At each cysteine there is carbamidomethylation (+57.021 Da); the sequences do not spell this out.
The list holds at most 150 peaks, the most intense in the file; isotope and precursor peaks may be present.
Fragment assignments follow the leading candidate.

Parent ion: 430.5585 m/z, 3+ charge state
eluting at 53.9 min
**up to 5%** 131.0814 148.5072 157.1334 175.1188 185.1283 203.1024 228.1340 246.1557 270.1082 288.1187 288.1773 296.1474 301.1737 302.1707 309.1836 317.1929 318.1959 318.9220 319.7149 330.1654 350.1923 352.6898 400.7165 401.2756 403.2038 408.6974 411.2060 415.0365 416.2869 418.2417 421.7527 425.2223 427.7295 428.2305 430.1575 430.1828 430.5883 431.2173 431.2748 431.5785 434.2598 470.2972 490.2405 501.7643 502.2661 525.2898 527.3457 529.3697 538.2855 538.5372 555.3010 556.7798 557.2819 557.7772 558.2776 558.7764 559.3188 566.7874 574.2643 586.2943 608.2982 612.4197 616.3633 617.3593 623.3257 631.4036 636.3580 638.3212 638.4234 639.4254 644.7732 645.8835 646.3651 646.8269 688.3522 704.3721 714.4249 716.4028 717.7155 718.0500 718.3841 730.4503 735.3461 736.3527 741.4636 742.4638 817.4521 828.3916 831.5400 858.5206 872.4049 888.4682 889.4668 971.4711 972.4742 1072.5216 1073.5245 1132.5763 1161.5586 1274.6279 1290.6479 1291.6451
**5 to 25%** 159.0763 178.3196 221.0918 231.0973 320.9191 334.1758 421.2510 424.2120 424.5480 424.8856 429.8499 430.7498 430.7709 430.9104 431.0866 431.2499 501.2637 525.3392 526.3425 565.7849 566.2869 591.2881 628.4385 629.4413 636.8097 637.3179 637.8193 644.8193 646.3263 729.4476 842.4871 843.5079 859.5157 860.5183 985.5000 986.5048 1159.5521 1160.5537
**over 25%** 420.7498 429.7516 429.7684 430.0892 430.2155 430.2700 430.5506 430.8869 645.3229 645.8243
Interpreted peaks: y1 +R at 175.1188; y3 +EW at 490.2405; y4 +T at 591.2881; y4²⁺ at 296.1474; y5 +L at 704.3721; y5²⁺ at 352.6898; y6 +I at 817.4521; z5 at 688.3522; z7 +SI at 888.4682; b5 at 586.2943; b6²⁺ +L at 350.1923; b7²⁺ +T at 400.7165; c2 +NR at 288.1773; c3 +D at 403.2038; c6 +SIL at 716.4028; c9 +TEW at 1132.5763; y4-NH3 at 574.2643; z7+i at 889.4668
Candidate sequences:
#1 NRDSILTEWR [fairly high, 90%]
Modifications: none
Formula: C55H88N18O18
Monoisotopic mass: 1288.6524 Da
Mass error: +1.0 ppm
Matched intensity: 4%
Bonds covered: 7 of 9

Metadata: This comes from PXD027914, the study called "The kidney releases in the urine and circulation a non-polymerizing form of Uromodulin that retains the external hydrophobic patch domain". The study asks whether a non-polymerizing form of uromodulin that keeps the external hydrophobic patch (THP+EHP) exists in urine and serum. Uromodulin was immunoprecipitated from human urine (after removing polymerizing THP) or from serum and digested with trypsin or chymotrypsin to map its C terminus by LC-MS/MS with different fragmentation modes. Recorded for this sample: organism: Homo sapiens; method: Orbitrap Fusion Lumos, trypsin digest, EThcD. enzyme=trypsin. Peptides were fragmented with EThcD.